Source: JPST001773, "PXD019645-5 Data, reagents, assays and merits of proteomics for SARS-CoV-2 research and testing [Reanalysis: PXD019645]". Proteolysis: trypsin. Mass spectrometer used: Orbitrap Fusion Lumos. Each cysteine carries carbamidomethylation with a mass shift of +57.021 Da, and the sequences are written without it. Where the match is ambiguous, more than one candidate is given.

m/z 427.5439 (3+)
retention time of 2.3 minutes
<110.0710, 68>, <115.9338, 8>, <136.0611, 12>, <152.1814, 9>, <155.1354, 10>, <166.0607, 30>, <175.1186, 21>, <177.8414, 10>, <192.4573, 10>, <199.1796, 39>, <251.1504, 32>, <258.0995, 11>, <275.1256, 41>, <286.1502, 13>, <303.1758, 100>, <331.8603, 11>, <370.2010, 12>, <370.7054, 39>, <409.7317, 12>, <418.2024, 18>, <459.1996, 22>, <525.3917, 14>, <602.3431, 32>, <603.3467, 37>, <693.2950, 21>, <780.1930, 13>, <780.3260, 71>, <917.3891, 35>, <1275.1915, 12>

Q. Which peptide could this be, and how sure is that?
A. IIHHSGSMDQR [99%]

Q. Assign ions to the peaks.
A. imm H at 110.0710 | y1+ at 175.1186 | a2+ at 199.1796 | b4++ at 251.1504 | y4++ at 275.1256 | y2-NH3+ at 286.1502 | y2+ at 303.1758 | y3+ at 418.2024 | y8++ at 459.1996 | y6+ at 693.2950 | y7+ at 780.3260 | y8+ at 917.3891